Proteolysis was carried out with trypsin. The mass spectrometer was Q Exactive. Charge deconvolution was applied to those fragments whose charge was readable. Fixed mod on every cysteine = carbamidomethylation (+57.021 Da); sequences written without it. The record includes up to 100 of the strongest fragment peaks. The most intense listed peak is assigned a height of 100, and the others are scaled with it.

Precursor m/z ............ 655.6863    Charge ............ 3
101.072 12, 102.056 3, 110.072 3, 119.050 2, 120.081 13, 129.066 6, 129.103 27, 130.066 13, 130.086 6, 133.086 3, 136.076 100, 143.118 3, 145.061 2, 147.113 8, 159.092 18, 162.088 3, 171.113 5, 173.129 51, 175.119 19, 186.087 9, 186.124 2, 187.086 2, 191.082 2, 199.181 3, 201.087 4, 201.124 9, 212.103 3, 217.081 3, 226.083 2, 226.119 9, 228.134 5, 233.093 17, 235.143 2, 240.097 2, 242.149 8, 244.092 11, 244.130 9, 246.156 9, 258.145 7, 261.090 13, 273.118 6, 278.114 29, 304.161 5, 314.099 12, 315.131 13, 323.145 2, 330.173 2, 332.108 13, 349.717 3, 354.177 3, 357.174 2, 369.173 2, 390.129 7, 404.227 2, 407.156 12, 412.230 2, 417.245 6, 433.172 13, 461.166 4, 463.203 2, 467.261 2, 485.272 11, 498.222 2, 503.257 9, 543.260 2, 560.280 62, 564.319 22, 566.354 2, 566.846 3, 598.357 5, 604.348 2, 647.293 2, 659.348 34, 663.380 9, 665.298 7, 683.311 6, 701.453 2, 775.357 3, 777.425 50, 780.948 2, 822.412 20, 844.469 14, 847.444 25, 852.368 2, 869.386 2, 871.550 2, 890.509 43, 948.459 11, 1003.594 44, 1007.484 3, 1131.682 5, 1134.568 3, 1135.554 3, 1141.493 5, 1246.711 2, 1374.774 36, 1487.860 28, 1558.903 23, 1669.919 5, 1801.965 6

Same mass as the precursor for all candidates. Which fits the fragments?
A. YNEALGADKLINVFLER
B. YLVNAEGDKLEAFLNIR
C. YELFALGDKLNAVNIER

Candidate A: YNEALGADKLINVFLER. b and y ions matched to peaks: 18 for A, 2 for B and 4 for C.

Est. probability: 0.99
Fragment ions:
  175.119 y1
  304.161 y2
  417.245 y3
  564.319 y4
  663.380 y5
  777.425 y6
  890.509 y7
  1003.594 y8
  1131.682 y9
  566.354 y9 2+
  1246.711 y10
  1374.774 y12
  1487.860 y13
  1558.903 y14
  844.469 y15 2+
  1801.965 y16
  278.114 b2
  407.156 b3
  1669.919 y15-H2O
  261.090 b2-NH3
  390.129 b3-NH3
  461.166 b4-NH3
  101.072 internal-GA-CO
  129.066 internal-GA
  143.118 internal-LG-CO
  171.113 internal-LG
  201.087 internal-EA
  226.083 internal-NE-H2O
  228.134 internal-IN
  242.149 internal-ALG
  244.092 internal-NE
  244.130 internal-DK
  315.131 internal-NEA
  357.174 internal-LGAD
  102.056 imm(E)
  120.081 imm(F)
  136.076 imm(Y)